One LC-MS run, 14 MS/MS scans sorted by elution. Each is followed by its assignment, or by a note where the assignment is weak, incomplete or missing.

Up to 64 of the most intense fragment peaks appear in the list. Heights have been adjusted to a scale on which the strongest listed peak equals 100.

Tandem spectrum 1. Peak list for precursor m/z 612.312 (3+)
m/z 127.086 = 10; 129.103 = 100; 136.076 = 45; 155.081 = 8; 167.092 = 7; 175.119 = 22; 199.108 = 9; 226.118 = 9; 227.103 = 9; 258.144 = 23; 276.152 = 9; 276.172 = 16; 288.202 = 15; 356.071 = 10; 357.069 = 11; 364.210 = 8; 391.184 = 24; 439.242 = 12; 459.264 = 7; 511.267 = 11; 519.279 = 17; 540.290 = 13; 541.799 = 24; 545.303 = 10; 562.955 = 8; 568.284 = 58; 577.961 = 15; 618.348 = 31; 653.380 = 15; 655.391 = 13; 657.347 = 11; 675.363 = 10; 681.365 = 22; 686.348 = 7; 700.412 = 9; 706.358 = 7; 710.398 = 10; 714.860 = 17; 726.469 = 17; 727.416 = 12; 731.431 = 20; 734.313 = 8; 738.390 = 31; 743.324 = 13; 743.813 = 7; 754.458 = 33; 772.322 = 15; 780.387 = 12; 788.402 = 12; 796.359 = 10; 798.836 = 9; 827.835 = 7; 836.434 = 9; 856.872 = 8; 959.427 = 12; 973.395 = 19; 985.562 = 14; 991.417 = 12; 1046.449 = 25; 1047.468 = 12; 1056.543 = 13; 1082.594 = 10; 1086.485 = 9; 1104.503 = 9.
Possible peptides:
1. YGTDH(cam)TSATLIVKDEK (30%)
2. (cam)-YGTDHTSATLIVKDEK (5%)
3. anything else (65%)
The doubt is over which residue is modified.
Explained peaks (best match): y3 +DEK = 391.184 | y4 +K = 519.279 | y5 +V = 618.348 | y6 +I = 731.431 | y15 2+ = 836.434 | b9 = 991.417 | b10 +L = 1104.503 | b14 2+ = 780.387 | y1-H2O = 129.103 | y2-H2O = 258.144 | b9-H2O = 973.395 | b10-H2O = 1086.485 | immonium Y = 136.076

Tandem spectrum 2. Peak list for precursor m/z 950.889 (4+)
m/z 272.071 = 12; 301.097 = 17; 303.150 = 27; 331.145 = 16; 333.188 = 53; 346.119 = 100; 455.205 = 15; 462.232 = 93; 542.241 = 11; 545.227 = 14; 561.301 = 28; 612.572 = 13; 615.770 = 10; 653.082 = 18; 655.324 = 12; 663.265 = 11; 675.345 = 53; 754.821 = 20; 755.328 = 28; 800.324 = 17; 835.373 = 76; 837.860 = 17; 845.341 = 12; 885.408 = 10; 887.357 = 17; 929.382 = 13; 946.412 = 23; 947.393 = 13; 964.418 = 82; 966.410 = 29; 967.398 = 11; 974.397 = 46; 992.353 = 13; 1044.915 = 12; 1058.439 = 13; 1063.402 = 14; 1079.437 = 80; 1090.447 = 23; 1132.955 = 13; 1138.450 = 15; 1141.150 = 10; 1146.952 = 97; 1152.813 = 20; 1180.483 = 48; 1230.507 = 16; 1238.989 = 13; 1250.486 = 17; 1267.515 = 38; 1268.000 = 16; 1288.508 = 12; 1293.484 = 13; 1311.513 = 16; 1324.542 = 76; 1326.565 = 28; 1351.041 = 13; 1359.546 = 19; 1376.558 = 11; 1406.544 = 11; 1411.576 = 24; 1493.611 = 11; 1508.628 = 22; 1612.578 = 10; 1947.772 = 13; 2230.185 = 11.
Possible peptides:
1. (cam)-C(cam)QPGYHSLTEAGC(cam)RPC(cam)SC(cam)NPSGSTDEC(cam)NVETGR (70%)
2. anything else (30%)
Explained peaks: y3 +TGR = 333.188 | y4 +E = 462.232 | y5 +V = 561.301 | y6 +N = 675.345 | y7 +C(cam) = 835.373 | y8 +E = 964.418 | y9 +D = 1079.437 | y10 +T = 1180.483 | y11 +S = 1267.515 | y12 +G = 1324.542 | y13 +S = 1411.576 | y14 +P = 1508.628 | y14 2+ = 754.821 | y22 2+ = 1250.486 | b2 +(cam)-C(cam)Q = 346.119 | b5 +PGY = 663.265 | b6 +H = 800.324 | b7 +S = 887.357 | b10 +LTE = 1230.507 | b10 2+ = 615.770 | b14 2+ = 837.860 | b16 2+ +PC(cam) = 966.410 | b19 2+ +SC(cam)N = 1146.952 | b21 2+ +PS = 1238.989 | b22 3+ +G = 845.341 | y8-H2O = 946.412 | y8-NH3 = 947.393 | y20-H2O 2+ = 1132.955 | b9-H2O 2+ = 542.241 | b19-NH3 2+ = 1138.450 | int PGYH = 455.205 | int PGYHSL = 655.324 | y14 2+ isotope = 755.328

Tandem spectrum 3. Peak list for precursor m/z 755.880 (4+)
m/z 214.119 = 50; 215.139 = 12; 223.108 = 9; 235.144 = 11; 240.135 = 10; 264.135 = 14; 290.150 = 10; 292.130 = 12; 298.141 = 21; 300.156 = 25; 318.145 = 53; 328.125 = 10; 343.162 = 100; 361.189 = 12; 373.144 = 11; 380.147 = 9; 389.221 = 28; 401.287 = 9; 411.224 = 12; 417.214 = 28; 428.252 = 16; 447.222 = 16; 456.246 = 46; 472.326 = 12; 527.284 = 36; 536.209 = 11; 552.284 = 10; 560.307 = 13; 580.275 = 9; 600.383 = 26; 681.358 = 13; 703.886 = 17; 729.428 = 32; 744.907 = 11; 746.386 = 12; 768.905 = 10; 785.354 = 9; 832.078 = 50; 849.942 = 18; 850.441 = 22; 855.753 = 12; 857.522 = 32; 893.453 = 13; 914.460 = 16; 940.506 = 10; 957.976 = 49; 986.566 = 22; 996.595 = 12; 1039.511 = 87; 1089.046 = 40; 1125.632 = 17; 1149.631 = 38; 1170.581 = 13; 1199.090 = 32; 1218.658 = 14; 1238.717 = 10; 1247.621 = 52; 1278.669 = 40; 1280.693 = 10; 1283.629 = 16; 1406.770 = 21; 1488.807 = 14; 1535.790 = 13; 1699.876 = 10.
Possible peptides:
1. (cam)-VGEIAPGYVYSEYEKEYEKEQALIR (70%)
2. anything else (30%)
Explained peaks: y3 +LIR = 401.287 | y4 +A = 472.326 | y5 +Q = 600.383 | y6 +E = 729.428 | y7 +K = 857.522 | y8 +E = 986.566 | y9 +Y = 1149.631 | y10 +E = 1278.669 | y11 +K = 1406.770 | y11 2+ = 703.886 | y13 2+ +YE = 849.942 | y14 2+ +E = 914.460 | y15 2+ +S = 957.976 | y16 2+ +Y = 1039.511 | y17 2+ +V = 1089.046 | y18 2+ +Y = 1170.581 | y19 2+ +G = 1199.090 | y20 2+ +P = 1247.621 | y20 3+ = 832.078 | y21 3+ +A = 855.753 | y22 3+ +I = 893.453 | b2 +(cam)-VG = 214.119 | b3 +E = 343.162 | b4 +I = 456.246 | b5 +A = 527.284 | b7 +PG = 681.358 | a4 = 428.252 | int GEI = 300.156 | int PGY = 318.145 | int YSE = 380.147 | int EIAP = 411.224 | int PGYV = 417.214 | int PGYVY = 580.275 | y13 2+ isotope = 850.441

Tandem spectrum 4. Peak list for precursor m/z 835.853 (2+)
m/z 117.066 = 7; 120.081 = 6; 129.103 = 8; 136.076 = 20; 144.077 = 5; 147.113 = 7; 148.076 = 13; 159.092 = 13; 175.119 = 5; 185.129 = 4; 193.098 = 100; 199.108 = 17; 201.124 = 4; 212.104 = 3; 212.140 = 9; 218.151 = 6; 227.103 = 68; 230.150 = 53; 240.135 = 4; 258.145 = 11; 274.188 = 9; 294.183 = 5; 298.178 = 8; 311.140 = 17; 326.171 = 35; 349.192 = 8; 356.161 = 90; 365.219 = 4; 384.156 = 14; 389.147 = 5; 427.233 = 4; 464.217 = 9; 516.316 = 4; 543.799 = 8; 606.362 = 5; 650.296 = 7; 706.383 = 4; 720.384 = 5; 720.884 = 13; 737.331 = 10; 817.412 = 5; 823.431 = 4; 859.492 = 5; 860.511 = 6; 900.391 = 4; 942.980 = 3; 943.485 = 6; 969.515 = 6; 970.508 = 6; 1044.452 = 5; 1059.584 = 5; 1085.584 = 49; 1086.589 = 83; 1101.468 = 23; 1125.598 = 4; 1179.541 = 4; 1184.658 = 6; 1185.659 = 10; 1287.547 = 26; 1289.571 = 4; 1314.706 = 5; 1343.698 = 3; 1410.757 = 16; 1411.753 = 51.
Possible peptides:
1. (cam)-YYWGGSYSWDMAK (70%)
2. anything else (30%)
Explained peaks: y1 +K = 147.113 | y2 +A = 218.151 | y3 +M = 349.192 | y4 +D = 464.217 | y5 +W = 650.296 | y6 +S = 737.331 | y7 +Y = 900.391 | y9 +GS = 1044.452 | y10 +G = 1101.468 | y11 +W = 1287.547 | b2 +(cam)-YY = 384.156 | y1-H2O = 129.103 | y2-NH3 = 201.124 | a1 = 193.098 | a2 = 356.161 | int SWD = 389.147 | immonium Y = 136.076 | immonium W = 159.092

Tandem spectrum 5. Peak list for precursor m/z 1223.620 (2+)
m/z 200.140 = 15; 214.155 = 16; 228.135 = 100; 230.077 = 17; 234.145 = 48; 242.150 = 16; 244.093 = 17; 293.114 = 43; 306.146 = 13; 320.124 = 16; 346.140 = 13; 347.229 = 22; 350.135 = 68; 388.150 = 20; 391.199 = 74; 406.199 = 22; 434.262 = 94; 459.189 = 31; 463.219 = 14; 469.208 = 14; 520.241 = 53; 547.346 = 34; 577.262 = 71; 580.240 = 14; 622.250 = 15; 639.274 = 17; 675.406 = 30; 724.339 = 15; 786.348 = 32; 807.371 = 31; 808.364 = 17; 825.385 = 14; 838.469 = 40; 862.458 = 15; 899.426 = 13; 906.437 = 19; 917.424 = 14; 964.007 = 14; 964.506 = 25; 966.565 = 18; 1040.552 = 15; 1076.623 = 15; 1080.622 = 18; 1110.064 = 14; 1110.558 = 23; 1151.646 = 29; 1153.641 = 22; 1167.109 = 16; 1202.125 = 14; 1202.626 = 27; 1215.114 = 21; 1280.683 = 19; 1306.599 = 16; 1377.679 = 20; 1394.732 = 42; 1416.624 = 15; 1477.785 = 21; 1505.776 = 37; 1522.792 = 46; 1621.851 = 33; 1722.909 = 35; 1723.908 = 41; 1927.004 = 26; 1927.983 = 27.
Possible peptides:
1. (carb)-AIYEGFTVQNEANKYQISLSK (90%)
PTMs: carbamylation on the N-terminus
Intensity explained: 74%
Explained peaks: y2 +SK = 234.145 | y3 +L = 347.229 | y4 +S = 434.262 | y5 +I = 547.346 | y6 +Q = 675.406 | y7 +Y = 838.469 | y8 +K = 966.565 | y9 +N = 1080.622 | y10 +A = 1151.646 | y11 +E = 1280.683 | y12 +N = 1394.732 | y13 +Q = 1522.792 | y14 +V = 1621.851 | y15 +T = 1722.909 | y17 +GF = 1927.004 | y17 2+ = 964.007 | y19 2+ +YE = 1110.064 | b2 +(carb)-AI = 228.135 | b3 +Y = 391.199 | b4 +E = 520.241 | b5 +G = 577.262 | b6 +F = 724.339 | b7 +T = 825.385 | y13-NH3 = 1505.776 | b7-H2O = 807.371 | b8-H2O = 906.437 | a2 = 200.140 | precursor-NH3 2+ = 1215.114 | int QI-CO = 214.155 | int QI = 242.150 | int NE = 244.093 | int YE = 293.114 | int GFT = 306.146 | int YEG = 350.135 | int IYE = 406.199 | int IYEG = 463.219 | y17 2+ isotope = 964.506 | y19 2+ isotope = 1110.558 | y15 isotope = 1723.908

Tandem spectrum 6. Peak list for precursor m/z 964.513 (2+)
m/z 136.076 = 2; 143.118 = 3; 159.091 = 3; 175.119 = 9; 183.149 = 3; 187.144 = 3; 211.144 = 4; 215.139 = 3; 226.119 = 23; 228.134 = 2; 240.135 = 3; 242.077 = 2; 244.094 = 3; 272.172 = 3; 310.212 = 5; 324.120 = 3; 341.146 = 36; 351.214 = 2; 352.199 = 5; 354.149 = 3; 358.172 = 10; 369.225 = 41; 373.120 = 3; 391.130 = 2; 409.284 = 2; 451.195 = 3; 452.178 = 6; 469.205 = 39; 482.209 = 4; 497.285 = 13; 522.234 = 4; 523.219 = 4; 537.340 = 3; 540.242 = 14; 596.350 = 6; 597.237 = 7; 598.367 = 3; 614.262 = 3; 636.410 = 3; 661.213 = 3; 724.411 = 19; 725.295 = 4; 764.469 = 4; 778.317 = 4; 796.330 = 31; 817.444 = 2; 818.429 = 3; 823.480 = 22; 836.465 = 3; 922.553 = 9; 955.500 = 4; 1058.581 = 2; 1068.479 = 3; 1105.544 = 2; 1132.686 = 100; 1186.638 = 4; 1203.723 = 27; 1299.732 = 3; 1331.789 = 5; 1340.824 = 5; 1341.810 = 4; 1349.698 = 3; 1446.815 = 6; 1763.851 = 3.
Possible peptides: no reliable match

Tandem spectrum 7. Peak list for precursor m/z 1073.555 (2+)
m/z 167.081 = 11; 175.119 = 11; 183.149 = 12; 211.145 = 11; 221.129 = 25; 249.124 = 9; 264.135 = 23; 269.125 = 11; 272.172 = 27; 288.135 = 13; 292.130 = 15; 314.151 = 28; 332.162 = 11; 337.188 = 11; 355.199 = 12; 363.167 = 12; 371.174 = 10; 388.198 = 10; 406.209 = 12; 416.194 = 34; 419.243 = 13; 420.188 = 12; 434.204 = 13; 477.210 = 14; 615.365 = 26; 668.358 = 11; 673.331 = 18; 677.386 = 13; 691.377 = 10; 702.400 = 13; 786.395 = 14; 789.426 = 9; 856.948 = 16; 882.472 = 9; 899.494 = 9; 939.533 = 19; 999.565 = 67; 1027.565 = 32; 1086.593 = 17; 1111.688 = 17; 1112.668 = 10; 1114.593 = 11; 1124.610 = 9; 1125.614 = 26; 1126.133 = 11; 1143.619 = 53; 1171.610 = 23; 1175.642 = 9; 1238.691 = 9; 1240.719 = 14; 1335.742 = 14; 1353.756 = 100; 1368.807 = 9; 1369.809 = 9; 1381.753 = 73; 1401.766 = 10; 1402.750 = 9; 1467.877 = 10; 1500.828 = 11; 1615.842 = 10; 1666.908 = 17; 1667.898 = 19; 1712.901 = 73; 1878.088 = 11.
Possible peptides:
1. TFGGAPS(fo)FPLGSPLSSPVFPR (90%)
PTMs: formylation on S7
Intensity explained: 55%
Explained peaks: y1 +R = 175.119 | y2 +P = 272.172 | y3 +F = 419.243 | y5 +PV = 615.365 | y6 +S = 702.400 | y7 +S = 789.426 | y9 +PL = 999.565 | y10 +S = 1086.593 | y11 +G = 1143.619 | y13 +PL = 1353.756 | y13 2+ = 677.386 | y14 +F = 1500.828 | y15 +S(fo) = 1615.842 | y16 +P = 1712.901 | y16 2+ = 856.948 | b2 +TF = 249.124 | b4 +GG = 363.167 | b5 +A = 434.204 | y11-H2O = 1125.614 | y12-H2O = 1238.691 | y13-H2O = 1335.742 | b3-H2O = 288.135 | b5-H2O = 416.194 | a2 = 221.129 | a5 = 406.209 | int PL-CO = 183.149 | int PL = 211.145 | int PLGS = 355.199

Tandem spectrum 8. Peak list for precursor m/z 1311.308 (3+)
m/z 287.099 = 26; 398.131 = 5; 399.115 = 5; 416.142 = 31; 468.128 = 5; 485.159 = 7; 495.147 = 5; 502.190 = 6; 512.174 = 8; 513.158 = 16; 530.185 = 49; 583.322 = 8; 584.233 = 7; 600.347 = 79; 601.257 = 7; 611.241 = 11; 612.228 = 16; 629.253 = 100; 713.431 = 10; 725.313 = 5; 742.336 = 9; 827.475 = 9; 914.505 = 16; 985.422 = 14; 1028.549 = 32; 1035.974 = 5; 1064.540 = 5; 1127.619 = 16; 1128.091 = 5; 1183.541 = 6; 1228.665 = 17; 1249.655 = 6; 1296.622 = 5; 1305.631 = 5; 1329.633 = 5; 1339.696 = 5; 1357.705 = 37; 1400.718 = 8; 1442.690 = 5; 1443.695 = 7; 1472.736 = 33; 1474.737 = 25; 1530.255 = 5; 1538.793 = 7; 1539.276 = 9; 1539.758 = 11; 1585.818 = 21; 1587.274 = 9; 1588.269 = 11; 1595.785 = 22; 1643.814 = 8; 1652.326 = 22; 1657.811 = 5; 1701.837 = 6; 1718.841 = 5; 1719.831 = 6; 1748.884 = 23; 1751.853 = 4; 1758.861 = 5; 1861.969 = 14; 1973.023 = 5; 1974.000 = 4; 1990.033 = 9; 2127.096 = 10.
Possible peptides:
1. (cam)-DNENVINEFSSELEKHQLYIDETVNSNIPTNLR (55%)
2. D(cam)NENVINEFSSELEKHQLYIDETVNSNIPTNLR (5%)
3. anything else (40%)
The doubt is over which residue is modified.
Explained peaks (best match): y5 = 600.347 | y6 +I = 713.431 | y7 +N = 827.475 | y8 +S = 914.505 | y9 +N = 1028.549 | y10 +V = 1127.619 | y11 +T = 1228.665 | y12 +E = 1357.705 | y13 +D = 1472.736 | y14 +I = 1585.818 | y15 +Y = 1748.884 | y16 +L = 1861.969 | y17 +Q = 1990.033 | y18 +H = 2127.096 | y19 2+ +K = 1128.091 | y24 2+ = 1400.718 | y27 2+ +NEF = 1595.785 | y28 2+ +I = 1652.326 | b2 +(cam)-DN = 287.099 | b3 +E = 416.142 | b4 +N = 530.185 | b5 +V = 629.253 | b6 +I = 742.336 | b8 +NE = 985.422 | b17 2+ = 1035.974 | y5-NH3 = 583.322 | y12-H2O = 1339.696 | y26-NH3 2+ = 1530.255 | y27-NH3 2+ = 1587.274 | y28-NH3 2+ = 1643.814 | b3-H2O = 398.131 | b3-NH3 = 399.115 | b4-H2O = 512.174 | b4-NH3 = 513.158 | b5-H2O = 611.241 | b5-NH3 = 612.228 | b6-NH3 = 725.313 | a4 = 502.190 | a5 = 601.257 | precursor-NH3 3+ = 1305.631

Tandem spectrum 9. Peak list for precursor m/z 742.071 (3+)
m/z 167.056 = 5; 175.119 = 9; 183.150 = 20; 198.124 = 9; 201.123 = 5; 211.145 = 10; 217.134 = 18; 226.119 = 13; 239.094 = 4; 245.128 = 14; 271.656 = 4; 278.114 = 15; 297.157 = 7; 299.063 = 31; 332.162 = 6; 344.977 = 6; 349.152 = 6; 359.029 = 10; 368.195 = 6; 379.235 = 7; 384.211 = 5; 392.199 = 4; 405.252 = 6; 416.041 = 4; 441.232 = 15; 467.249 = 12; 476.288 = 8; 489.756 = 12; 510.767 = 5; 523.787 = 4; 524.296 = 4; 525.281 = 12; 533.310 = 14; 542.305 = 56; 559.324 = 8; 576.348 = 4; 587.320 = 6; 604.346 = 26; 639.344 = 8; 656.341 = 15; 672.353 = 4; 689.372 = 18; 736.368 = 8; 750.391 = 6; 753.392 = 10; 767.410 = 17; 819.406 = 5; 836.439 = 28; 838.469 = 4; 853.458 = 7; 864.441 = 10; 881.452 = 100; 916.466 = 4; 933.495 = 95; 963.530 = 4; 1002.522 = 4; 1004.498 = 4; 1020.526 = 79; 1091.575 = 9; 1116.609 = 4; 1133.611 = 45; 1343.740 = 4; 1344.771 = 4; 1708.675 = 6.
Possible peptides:
1. (cam)-APPPIAYNPLLSPFFPQAAR (70%)
2. anything else (30%)
Explained peaks: y1 +R = 175.119 | y5 = 542.305 | y5 2+ = 271.656 | y6 +F = 689.372 | y7 +F = 836.439 | y8 +P = 933.495 | y8 2+ = 467.249 | y9 +S = 1020.526 | y9 2+ = 510.767 | y10 +L = 1133.611 | y12 +PL = 1343.740 | b2 +(cam)-AP = 226.119 | b5 +PPI = 533.310 | b6 +A = 604.346 | b7 +Y = 767.410 | b8 +N = 881.452 | y5-NH3 = 525.281 | y6-NH3 = 672.353 | y8-NH3 = 916.466 | y9-H2O = 1002.522 | a2 = 198.124 | a6 = 576.348 | a8 = 853.458 | int PI-CO = 183.150 | int LS = 201.123 | int PI = 211.145 | int PF-CO = 217.134 | int PF = 245.128 | int YN = 278.114 | int PQA = 297.157 | int SPF = 332.162 | int AYN = 349.152 | int PQAA = 368.195 | int PPIA = 379.235 | int PFF = 392.199 | int PPPI = 405.252 | int PPPIA = 476.288 | int PPIAYN = 656.341

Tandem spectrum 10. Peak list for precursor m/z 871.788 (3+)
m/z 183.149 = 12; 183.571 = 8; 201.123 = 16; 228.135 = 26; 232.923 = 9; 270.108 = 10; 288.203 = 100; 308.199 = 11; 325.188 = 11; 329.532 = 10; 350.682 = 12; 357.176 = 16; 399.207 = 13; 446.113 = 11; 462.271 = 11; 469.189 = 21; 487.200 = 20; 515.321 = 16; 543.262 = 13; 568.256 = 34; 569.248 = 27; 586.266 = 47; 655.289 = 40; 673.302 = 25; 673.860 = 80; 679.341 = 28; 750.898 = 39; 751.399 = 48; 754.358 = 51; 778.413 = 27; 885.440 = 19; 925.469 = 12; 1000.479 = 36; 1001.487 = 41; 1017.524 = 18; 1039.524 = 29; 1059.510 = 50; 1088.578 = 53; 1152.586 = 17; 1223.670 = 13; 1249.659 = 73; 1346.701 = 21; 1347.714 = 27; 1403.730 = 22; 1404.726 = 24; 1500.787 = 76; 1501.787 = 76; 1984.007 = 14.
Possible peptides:
1. (cam)-APC(cam)TVSVLDIPGPPINFVFEDIR (75%)
2. anything else (25%)
Explained peaks: y2 +IR = 288.203 | y5 +FED = 679.341 | y6 +V = 778.413 | y7 +F = 925.469 | y8 +N = 1039.524 | y10 +PI = 1249.659 | y11 +P = 1346.701 | y11 2+ = 673.860 | y12 +G = 1403.730 | y13 +P = 1500.787 | y13 2+ = 750.898 | b4 = 487.200 | b5 +V = 586.266 | b6 +S = 673.302 | b8 +VL = 885.440 | b9 +D = 1000.479 | b4-H2O = 469.189 | b5-H2O = 568.256 | b6-H2O = 655.289 | b7-H2O = 754.358 | int TV = 201.123 | int IN = 228.135 | int PPI = 308.199 | int PIN = 325.188 | int PGPPI = 462.271 | y13 2+ isotope = 751.399 | b9 isotope = 1001.487 | y11 isotope = 1347.714 | y12 isotope = 1404.726 | y13 isotope = 1501.787

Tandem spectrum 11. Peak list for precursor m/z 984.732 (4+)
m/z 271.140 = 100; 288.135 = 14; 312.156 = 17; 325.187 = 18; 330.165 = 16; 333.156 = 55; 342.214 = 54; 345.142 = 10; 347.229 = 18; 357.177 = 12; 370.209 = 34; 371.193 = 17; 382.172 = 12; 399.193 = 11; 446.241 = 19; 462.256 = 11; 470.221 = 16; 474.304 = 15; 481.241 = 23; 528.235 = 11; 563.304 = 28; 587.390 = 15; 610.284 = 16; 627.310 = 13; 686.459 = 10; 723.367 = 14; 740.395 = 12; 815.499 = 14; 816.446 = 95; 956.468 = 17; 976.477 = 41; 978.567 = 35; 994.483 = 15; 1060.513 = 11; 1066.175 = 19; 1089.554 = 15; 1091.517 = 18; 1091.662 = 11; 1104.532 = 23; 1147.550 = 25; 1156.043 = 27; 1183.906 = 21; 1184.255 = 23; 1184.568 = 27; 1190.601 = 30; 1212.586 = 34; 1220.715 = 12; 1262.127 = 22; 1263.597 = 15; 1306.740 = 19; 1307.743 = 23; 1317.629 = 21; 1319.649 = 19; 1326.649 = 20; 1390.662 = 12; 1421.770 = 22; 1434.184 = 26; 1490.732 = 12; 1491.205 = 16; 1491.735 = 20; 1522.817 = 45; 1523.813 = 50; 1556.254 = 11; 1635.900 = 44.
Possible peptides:
1. VGNVQELSELSEQVLETLHDAMH(cam)ETLC(cam)PGVTDISK (30%)
2. VGNVQELSELSEQVLETLH(cam)DAMHETLC(cam)PGVTDISK (30%)
3. VGNVQELSELSEQVLETLHDAM(cam)HETLC(cam)PGVTDISK (10%)
4. anything else (30%)
The doubt is over which residue is modified.
Explained peaks (best match): y3 +ISK = 347.229 | y4 +D = 462.256 | y5 +T = 563.304 | y8 +PGV = 816.446 | y9 +C(cam) = 976.477 | y10 +L = 1089.554 | y11 +T = 1190.601 | y12 +E = 1319.649 | y19 2+ = 1091.517 | y20 2+ +E = 1156.043 | y21 2+ +L = 1212.586 | y22 2+ +V = 1262.127 | y24 2+ +EQ = 1390.662 | y25 2+ +S = 1434.184 | y26 2+ +L = 1490.732 | y28 3+ +SE = 1066.175 | b3 +VGN = 271.140 | b4 +V = 370.209 | b6 +QE = 627.310 | b7 +L = 740.395 | b9 +SE = 956.468 | y23-NH3 2+ = 1317.629 | b5-NH3 = 481.241 | b6-NH3 = 610.284 | b7-NH3 = 723.367 | a4 = 342.214 | int ELS-H2O = 312.156 | int ELS = 330.165 | int SEQ = 345.142 | int VQE = 357.177 | int QEL = 371.193 | int PGVTD = 470.221

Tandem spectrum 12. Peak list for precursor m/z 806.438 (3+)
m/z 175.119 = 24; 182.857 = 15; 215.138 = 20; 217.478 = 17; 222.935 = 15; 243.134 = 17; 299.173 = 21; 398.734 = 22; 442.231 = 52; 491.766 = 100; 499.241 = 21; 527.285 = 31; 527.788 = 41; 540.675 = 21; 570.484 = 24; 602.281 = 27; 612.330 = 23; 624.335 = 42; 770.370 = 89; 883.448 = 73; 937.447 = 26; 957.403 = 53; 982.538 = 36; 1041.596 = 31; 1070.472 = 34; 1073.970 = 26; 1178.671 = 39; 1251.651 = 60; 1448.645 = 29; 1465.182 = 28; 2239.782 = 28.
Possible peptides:
1. (cam)-LQTDSPALVALGAVDTALYAVGSK (35%)
2. anything else (65%)
Explained peaks: y6 = 624.335 | y13 = 1251.651 | b2 +(cam)-LQ = 299.173 | b5 +TDS = 602.281 | b7 +PA = 770.370 | b8 +L = 883.448 | b9 +V = 982.538

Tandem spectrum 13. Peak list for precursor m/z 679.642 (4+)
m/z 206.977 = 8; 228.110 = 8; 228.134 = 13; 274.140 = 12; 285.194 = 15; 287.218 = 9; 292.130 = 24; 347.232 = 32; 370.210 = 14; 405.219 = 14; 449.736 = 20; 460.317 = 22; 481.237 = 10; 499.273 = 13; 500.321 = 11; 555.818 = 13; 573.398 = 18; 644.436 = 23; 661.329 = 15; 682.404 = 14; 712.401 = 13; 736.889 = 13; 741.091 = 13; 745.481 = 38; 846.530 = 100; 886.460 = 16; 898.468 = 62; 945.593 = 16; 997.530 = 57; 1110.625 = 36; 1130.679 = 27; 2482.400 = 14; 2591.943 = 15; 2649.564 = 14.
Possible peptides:
1. (cam)-VKLDQAGEVLYQALNAVTTAILTVK (65%)
2. VK(cam)LDQAGEVLYQALNAVTTAILTVK (5%)
3. anything else (30%)
The doubt is over which residue is modified.
Explained peaks (best match): y3 +TVK = 347.232 | y4 +L = 460.317 | y5 +I = 573.398 | y6 +A = 644.436 | y7 +T = 745.481 | y8 +T = 846.530 | y9 +V = 945.593 | y11 +NA = 1130.679 | b2 +(cam)-VK = 285.194 | b6 = 712.401 | b8 +GE = 898.468 | b8 2+ = 449.736 | b9 +V = 997.530 | b9 2+ = 499.273 | b10 +L = 1110.625 | b10 2+ = 555.818 | b13 2+ +YQA = 736.889 | int LN = 228.134 | int TTA = 274.140 | int YQ = 292.130 | int ALNA = 370.210

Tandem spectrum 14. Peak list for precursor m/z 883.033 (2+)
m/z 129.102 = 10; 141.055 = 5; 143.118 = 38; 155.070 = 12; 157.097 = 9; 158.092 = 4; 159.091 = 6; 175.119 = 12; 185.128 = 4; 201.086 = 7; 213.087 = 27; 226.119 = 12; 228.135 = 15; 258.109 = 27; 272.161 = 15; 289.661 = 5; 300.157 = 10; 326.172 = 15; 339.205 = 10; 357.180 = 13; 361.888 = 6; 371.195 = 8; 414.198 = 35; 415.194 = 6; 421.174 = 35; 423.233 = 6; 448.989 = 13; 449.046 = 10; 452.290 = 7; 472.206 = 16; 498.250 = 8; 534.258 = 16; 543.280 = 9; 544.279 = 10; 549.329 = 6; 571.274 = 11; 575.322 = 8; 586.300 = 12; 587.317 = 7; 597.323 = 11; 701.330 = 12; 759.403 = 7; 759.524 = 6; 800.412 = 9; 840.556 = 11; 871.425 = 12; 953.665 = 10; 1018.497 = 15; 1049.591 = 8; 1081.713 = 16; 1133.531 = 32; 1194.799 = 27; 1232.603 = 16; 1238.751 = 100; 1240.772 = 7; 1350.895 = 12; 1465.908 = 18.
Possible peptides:
1. (cam)-IEDGVLQILVLLVAGR (70%)
2. anything else (30%)
Explained peaks: y1 +R = 175.119 | y8 = 840.556 | y9 +I = 953.665 | y10 +Q = 1081.713 | y11 +L = 1194.799 | y13 +GV = 1350.895 | y14 +D = 1465.908 | b2 +(cam)-IE = 300.157 | b4 +DG = 472.206 | b5 +V = 571.274 | y1-NH3 = 158.092 | a1 = 143.118 | a2 = 272.161 | a5 = 543.280 | int VAG = 228.135

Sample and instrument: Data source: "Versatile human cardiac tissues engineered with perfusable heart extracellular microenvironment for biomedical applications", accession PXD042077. The sample originates from Sus scrofa domesticus. Porcine hearts decellularized and processed to ECM hydrogel; bottom-up proteomics digestion; LC-MS/MS on Q Exactive HF. The sample: material: decellularized heart extracellular matrix hydrogel. Proteins were cut into peptides with trypsin. Setup: Q Exactive HF, HCD.